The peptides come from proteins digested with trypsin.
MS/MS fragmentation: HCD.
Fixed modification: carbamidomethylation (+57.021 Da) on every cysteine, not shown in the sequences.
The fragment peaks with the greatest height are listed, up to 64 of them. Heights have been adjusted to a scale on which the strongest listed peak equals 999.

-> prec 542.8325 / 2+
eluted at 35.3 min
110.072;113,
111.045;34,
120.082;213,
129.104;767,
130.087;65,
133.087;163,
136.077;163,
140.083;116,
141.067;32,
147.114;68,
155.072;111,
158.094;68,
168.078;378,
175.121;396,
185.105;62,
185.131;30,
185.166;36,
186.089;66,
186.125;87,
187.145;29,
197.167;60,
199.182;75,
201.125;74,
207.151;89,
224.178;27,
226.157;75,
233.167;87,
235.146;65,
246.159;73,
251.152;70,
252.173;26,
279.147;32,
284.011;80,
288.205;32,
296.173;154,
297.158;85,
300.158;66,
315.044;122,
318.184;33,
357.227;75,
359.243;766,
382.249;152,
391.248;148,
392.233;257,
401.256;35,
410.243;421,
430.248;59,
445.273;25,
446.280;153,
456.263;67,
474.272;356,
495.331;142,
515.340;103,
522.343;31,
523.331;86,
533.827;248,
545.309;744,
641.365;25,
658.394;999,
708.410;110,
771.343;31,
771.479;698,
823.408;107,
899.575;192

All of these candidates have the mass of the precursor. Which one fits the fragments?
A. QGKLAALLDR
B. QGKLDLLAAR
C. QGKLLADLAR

C, i.e. QGKLLADLAR.

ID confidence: 99%
Assigned peaks:
158.094  a2
168.078  b2-H2O
175.121  y1
185.131  int. LA
186.089  b2
186.125  int. GK
246.159  y2
296.173  b3-H2O
297.158  b3-NH3
300.158  int. LAD
359.243  y3
410.243  b4-NH3
456.263  y4-H2O
474.272  y4
522.343  b5-H2O
523.331  b5-NH3
533.827  precursor-H2O²⁺
545.309  y5
641.365  y6-NH3
658.394  y6
708.410  b7-H2O
771.479  y7
899.575  y8